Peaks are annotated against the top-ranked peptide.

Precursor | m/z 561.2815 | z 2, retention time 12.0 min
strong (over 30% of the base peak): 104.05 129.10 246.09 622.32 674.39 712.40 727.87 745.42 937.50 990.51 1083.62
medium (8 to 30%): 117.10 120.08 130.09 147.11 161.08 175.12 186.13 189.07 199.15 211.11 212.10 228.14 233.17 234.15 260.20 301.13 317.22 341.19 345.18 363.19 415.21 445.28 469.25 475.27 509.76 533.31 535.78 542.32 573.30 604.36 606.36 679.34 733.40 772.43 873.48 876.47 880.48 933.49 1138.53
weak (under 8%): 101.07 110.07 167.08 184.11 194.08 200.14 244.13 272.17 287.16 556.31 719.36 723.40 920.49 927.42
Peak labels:
y1 +K: 147.11
y2 +L: 260.20
y4 +NA: 445.28
y6 +TQ: 674.39
y7 +A: 745.42
y8 +M: 876.47
y9 +G: 933.49
y10 +G: 990.51
b2 +MG: 189.07
b3 +G: 246.09
y1-18: 129.10
y1-17: 130.09
y5-17: 556.31
a2: 161.08
Q immonium: 101.07
M immonium: 104.05
Proposed peptides:
1. MGGMATQNALK (very strong, 99%)
PTMs: none | Molecular formula: C45H80N14O15S2 | Explained intensity: 35% | Bond coverage: 8 of 10 | Protein: Type III restriction enzyme, res subunit (DEACI_1511, A0A8S0W2P7) | Position in protein: 265-275 | Organism: Acididesulfobacillus acetoxydans
Probable co-eluting peptide: GKGFEGMIKR (2+), giving y1 175.12, b2 186.13, y5 604.36, y6 733.40, y7 880.48, y8 937.50

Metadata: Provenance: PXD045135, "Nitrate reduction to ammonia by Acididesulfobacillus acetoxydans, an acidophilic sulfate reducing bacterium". Biological source: Acididesulfobacillus acetoxydans. Sample details: strain: DSM 29876; material: cells; medium: anoxic basal medium with glycerol and yeast extract; time: mid-exponential phase; treatment: nitrate as electron acceptor (20 mM nitrate). The peptides result from digestion with trypsin. Peptides were fragmented with HCD and the spectra were recorded on Orbitrap Exploris 480.